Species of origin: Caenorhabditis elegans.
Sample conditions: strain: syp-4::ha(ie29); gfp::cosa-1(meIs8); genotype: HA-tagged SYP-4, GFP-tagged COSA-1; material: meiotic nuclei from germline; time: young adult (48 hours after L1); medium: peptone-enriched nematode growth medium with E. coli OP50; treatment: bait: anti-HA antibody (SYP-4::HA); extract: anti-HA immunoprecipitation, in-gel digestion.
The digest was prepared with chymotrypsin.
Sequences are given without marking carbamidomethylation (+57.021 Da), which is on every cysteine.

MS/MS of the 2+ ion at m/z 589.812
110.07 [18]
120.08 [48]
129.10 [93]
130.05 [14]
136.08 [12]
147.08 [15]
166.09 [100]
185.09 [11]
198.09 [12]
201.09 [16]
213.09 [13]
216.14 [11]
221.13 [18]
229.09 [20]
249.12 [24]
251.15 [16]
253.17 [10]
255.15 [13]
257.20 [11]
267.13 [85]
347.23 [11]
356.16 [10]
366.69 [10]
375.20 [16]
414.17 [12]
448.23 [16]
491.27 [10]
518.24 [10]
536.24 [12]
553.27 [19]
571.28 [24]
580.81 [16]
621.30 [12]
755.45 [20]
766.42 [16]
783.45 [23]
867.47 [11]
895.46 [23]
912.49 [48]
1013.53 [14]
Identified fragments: 166.09: y1 +F | 267.13: y2 +T | 257.20: b2 +KK | 783.45: b7 | 912.49: b8 +E | 1013.53: b9 +T | 249.12: y2-H2O | 766.42: b7-NH3 | 895.46: b8-NH3 | 448.23: b8-NH3²⁺ | 755.45: a7 | 580.81: precursor-H2O²⁺ | 201.09: int AE | 229.09: int NN | 414.17: int NNNA | 120.08: Imm-F
Candidate sequences: {"KKLNNNAETF": "90%"}
Backbone bonds with an ion: 4 of 9; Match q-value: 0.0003; Organism: Caenorhabditis elegans